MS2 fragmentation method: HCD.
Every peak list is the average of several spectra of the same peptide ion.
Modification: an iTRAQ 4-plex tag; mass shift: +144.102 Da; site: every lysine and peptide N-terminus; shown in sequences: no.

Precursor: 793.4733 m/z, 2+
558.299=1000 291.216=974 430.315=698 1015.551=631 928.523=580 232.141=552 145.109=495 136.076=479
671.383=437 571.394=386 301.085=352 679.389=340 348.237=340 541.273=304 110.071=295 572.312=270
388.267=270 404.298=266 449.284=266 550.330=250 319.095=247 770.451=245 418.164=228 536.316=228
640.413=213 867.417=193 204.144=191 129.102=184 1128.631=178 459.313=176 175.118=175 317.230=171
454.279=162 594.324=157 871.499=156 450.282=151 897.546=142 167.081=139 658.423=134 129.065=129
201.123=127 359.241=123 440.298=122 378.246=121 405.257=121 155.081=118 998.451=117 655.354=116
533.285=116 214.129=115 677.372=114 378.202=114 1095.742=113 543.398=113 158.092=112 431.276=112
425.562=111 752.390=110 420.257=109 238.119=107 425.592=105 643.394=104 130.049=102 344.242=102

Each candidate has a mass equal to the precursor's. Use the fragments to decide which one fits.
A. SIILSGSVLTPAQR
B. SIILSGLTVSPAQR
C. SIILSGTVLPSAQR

Choose C, SIILSGTVLPSAQR. Matched fragment ions of the b and y series: 9 for A, 9 for B and 11 for C.

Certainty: almost certain
Ion assignments: cleaved tag = 145.109, y1-NH3 = 158.092, y1 = 175.118, LS internal = 201.123, a1 = 204.144, b1 = 232.141, a2 = 317.230, a3 = 430.315, b3-H2O = 440.298, y5-NH3 = 541.273, a4 = 543.398, y5 = 558.299, b4 = 571.394, b5-H2O = 640.413, b5 = 658.423, y6 = 671.383, y7 = 770.451, y8 = 871.499, b8-H2O = 897.546, y9 = 928.523, y10 = 1015.551, y11 = 1128.631